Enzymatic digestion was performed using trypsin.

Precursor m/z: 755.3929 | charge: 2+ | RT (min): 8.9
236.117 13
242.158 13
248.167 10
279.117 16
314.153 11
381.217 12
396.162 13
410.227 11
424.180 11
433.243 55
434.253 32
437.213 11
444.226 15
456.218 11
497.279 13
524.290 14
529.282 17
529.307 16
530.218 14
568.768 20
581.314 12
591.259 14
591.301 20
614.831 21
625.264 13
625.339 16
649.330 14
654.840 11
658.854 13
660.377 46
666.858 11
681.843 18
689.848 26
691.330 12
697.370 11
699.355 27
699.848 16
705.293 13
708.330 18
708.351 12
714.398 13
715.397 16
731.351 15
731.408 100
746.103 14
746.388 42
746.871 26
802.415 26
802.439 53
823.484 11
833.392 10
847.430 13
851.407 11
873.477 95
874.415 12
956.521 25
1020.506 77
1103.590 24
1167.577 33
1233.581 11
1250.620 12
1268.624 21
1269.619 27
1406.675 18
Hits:
- IQTFM(+15.99)AAANIGQTK [99%]
PTMs: oxidation on M5; Calculated mass: 1508.7657 Da; Matched intensity: 48%; Bond coverage: 8 of 13; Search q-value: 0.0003; Observed mass: 1508.771 Da; Order not shown by the fragments: I1-Q2, N9-I10, G11-K14
Annotation: 433.243: y4 | 529.307: y5-NH3 | 660.377: y6 | 689.848: y13-H2O 2+ | 708.330: b6 | 731.408: y7 | 746.388: precursor-H2O 2+ | 746.871: precursor-NH3 2+ | 802.439: y8 | 833.392: b8-NH3 | 873.477: y9 | 1020.506: y10 | 1167.577: y11 | 1250.620: y12-H2O | 1268.624: y12 | 1269.619: y12 M+1